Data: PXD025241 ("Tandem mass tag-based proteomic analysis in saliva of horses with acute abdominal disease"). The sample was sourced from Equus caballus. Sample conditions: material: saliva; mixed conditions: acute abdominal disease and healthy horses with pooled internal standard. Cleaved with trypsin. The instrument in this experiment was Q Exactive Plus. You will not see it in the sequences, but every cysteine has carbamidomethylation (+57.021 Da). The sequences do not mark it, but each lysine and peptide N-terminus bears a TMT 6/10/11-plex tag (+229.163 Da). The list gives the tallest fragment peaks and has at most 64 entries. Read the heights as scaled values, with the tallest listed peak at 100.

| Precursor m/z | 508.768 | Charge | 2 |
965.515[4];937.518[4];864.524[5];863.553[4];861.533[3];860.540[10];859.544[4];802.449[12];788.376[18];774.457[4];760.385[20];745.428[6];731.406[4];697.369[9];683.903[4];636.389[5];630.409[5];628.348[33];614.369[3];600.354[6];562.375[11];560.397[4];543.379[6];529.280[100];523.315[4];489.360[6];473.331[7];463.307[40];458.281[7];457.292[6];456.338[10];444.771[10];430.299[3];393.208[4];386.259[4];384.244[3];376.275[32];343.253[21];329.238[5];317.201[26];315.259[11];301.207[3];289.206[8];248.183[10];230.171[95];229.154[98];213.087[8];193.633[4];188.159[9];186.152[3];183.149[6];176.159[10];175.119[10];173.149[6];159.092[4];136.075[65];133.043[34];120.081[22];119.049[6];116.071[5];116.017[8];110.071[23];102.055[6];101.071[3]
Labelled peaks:
229.154 → y2
317.201 → b1
529.280 → b3
628.348 → b4
788.376 → b5
289.206 → a1
386.259 → a2
600.354 → a4
760.385 → a5
133.043 → imm C(cam)
230.171 → whole tag
Shortlist: {"SPDVCPL": "fair, 80%", "another sequence or form": "speculative, 20%"}